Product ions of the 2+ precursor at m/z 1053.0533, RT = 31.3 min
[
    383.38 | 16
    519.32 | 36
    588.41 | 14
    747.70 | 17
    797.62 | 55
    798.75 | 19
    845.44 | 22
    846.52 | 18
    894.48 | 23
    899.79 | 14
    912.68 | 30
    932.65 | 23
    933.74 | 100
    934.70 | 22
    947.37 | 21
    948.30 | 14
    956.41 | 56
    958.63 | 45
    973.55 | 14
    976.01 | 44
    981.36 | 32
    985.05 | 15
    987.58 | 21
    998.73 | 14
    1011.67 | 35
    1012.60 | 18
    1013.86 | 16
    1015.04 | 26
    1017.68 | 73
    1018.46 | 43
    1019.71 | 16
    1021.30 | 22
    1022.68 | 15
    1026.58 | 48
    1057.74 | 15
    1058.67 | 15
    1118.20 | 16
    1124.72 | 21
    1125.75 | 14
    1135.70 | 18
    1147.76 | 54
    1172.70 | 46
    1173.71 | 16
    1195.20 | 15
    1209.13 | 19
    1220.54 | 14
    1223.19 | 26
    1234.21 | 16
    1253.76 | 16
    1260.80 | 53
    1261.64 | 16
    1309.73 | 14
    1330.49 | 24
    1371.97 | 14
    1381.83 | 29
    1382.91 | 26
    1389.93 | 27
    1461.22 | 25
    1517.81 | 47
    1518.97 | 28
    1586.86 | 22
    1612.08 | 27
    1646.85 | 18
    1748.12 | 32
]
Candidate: GHYTEGAELVDSVLDVVR(+10)K(+8)
Posterior probability: 0.99
Modifications: a heavy SILAC label on R18 and a heavy SILAC label on K19
Molecular formula: C79[13C]12H147N19[15N]6O31
Precursor error: +0.0 ppm
Explained intensity: 41%
Bonds covered: 11 of 18
Order taken from the database: G1-H2, G6-A7, S12-V13, L14-D15, V16-K19
Interpreted peaks: {"519.32": "y4", "588.41": "b5", "747.70": "y6", "845.44": "b8", "933.74": "y8", "934.70": "y8 13C", "956.41": "y17²⁺", "958.63": "b9", "1057.74": "b10", "1147.76": "y10", "1172.70": "b11", "1173.71": "b11 13C", "1260.80": "y11", "1261.64": "y11 13C", "1371.97": "y12-H2O", "1389.93": "y12", "1517.81": "y14", "1518.97": "y14 13C", "1586.86": "b15", "1646.85": "y15", "1748.12": "y16"}

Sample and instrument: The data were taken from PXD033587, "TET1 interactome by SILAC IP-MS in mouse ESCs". Sample from Mus musculus. The sample: material: embryonic stem cells; silac mix: empty vector IP (light) vs Tet1 FLAG IP (heavy). Protein cleavage by trypsin. Instrument = LTQ Orbitrap Velos; fragmentation = CID. Expect fragment mass errors of up to 0.5 m/z.